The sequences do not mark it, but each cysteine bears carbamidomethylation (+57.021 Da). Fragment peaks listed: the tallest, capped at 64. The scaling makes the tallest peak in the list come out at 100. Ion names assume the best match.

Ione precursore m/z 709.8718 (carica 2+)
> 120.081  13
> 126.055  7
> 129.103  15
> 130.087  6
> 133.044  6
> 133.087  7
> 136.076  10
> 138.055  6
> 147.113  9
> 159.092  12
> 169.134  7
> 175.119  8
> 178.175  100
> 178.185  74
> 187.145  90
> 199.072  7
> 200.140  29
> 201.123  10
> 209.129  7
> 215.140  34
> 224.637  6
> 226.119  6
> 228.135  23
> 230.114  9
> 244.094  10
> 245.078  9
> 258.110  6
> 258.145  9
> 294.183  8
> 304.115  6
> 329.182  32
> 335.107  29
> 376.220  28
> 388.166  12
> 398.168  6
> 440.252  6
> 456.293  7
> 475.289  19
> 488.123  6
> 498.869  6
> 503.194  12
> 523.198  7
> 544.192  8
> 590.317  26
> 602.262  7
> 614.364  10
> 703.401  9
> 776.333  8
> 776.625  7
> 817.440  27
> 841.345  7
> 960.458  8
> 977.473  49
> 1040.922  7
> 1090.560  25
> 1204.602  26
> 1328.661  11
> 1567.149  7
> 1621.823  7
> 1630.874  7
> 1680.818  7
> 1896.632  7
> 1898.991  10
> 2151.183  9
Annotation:
- y1-H2O, 129.103
- y1-NH3, 130.087
- C(cam) immonium, 133.044
- y1, 147.113
- a2, 187.145
- b2, 215.140
- y2-NH3, 258.145
- b3, 329.182
- y3, 376.220
- internal NLC, 388.166
- y4, 475.289
- internal CNID, 503.194
- y5, 590.317
- y6, 703.401
- y7, 817.440
- y8, 977.473
- y9, 1090.560
- y10, 1204.602
Match: TLNLCNIDVTQK - 99%
Elemental formula: C59H103N17O21S
Matched intensity: 43%
Bond coverage: 9 of 11
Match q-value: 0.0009

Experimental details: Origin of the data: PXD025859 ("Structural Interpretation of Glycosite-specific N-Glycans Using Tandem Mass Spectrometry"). Sample conditions: organism: Mus musculus; material: brain; treatment: fucosidase. Cleaved with trypsin. Recorded with HCD fragmentation (instrument: Orbitrap Fusion Lumos).